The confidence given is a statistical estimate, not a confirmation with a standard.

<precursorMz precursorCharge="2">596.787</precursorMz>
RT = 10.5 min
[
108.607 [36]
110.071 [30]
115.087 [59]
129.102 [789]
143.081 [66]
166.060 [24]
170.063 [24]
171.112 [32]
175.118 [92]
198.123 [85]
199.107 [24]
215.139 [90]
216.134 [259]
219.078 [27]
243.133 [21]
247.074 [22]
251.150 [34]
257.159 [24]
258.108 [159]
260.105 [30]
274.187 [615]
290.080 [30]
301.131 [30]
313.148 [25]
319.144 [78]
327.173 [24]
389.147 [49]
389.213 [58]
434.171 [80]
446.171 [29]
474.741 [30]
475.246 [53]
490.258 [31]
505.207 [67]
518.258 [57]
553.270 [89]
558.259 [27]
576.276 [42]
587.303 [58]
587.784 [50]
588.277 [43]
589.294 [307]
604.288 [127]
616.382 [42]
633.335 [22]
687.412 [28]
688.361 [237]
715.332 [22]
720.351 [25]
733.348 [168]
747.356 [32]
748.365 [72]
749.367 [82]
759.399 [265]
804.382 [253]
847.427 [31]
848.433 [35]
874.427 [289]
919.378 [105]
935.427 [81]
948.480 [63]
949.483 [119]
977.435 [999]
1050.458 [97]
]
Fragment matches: 977.435 y9, 274.187 y2, 589.294 y5, 874.427 y8, 759.399 y7, 216.134 b2, 688.361 y6, 919.378 b9, 175.118 y1, 553.270 y10++, 198.123 b2-H2O, 434.171 b4, 319.144 b3, 505.207 b5, 389.213 y3, 518.258 y4, 587.784 precursor-H2O++, 389.147 int CDAV, 588.277 precursor-NH3++, 171.112 int AV, 290.080 int CDA, 301.131 b3-H2O, 199.107 b2-NH3, 257.159 y2-NH3
Top hit: SKCDAVAEDVR (99%)
Elemental formula: C47H81N15O19S; Calculated monoisotopic mass: 1191.5554 Da; Bonds covered: 10 of 10; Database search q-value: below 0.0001; Order not shown by the fragments: none

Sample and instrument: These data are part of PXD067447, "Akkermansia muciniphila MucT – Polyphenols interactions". Organism of origin: Akkermansia muciniphila ATCC BAA-835. Conditions of this sample: strain: MucT (ATCC BAA-835); material: cells; medium: basal medium; treatment: vehicle control; time: 21 h. Cleavage enzyme: trypsin. Mass spectrometer: Orbitrap Exploris 480. Fragmentation method: HCD.